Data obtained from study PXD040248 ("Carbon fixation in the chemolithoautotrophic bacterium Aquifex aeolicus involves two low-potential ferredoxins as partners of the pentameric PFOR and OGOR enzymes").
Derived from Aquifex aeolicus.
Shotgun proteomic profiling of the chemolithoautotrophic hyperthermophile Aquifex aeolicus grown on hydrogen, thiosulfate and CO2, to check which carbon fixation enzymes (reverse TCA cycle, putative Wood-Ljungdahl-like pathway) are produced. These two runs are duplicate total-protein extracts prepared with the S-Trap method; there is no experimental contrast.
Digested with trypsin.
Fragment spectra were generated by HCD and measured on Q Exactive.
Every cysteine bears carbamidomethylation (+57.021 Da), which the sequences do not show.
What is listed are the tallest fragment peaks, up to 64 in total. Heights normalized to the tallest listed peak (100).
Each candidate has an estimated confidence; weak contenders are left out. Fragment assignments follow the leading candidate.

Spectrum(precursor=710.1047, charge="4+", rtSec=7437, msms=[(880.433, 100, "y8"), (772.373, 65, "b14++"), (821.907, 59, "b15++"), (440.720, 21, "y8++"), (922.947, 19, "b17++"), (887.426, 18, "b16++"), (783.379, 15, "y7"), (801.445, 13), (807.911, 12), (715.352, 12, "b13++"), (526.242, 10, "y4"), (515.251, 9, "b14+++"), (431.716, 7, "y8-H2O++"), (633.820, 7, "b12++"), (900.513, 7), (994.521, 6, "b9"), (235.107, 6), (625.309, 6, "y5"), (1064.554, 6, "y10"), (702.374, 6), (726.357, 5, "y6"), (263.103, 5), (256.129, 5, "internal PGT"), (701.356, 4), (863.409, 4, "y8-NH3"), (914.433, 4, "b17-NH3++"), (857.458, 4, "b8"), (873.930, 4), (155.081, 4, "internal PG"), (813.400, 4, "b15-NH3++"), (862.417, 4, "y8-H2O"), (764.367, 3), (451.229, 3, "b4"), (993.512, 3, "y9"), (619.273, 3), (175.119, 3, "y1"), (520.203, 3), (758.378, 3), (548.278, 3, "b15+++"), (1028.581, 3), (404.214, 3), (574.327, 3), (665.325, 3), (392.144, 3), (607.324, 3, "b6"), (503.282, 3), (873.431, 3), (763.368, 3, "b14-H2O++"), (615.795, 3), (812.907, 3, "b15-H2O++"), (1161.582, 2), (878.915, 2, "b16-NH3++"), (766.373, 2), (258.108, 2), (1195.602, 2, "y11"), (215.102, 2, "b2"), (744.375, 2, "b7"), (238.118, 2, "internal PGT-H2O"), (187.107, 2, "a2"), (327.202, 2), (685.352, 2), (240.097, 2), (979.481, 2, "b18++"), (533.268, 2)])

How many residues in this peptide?
26 residues long.

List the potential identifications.
DVVHGVHIHGTNYNVMAIPGTVGYMR
Confidence: 99%

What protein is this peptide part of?
Cytochrome c oxidase subunit II (coxB2, O67936), residues 29 to 54.